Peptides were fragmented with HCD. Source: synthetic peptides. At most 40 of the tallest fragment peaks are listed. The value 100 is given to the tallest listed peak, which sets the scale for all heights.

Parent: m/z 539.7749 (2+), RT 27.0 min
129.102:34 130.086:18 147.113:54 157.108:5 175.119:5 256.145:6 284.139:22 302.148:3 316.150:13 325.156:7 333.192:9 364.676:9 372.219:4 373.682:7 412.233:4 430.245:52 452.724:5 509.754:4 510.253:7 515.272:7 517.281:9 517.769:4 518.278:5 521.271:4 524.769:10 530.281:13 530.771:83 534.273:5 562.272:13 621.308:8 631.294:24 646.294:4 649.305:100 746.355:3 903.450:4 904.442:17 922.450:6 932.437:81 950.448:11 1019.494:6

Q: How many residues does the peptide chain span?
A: 9 residues long.

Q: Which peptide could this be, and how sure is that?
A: RGNSFSPWK (secure, 99%)

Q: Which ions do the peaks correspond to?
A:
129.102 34 y1-H2O
130.086 18 y1-NH3
147.113 54 y1
157.108 5 unassigned
175.119 5 unassigned
256.145 6 PW-CO internal
284.139 22 PW internal
302.148 3 unassigned
316.150 13 b6-H2O++
325.156 7 b6++
333.192 9 y2
364.676 9 b7-H2O++
372.219 4 unassigned
373.682 7 b7++
412.233 4 y3-H2O
430.245 52 y3
452.724 5 y8-H2O++
509.754 4 unassigned
510.253 7 unassigned
515.272 7 unassigned
517.281 9 y4
517.769 4 unassigned
518.278 5 unassigned
521.271 4 unassigned
524.769 10 unassigned
530.281 13 unassigned
530.771 83 p-H2O++
534.273 5 unassigned
562.272 13 b5
621.308 8 a6
631.294 24 b6-H2O
646.294 4 unassigned
649.305 100 b6
746.355 3 b7
903.450 4 unassigned
904.442 17 a8
922.450 6 y8
932.437 81 b8
950.448 11 unassigned
1019.494 6 unassigned

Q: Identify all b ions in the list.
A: b5, b6, b7 and b8.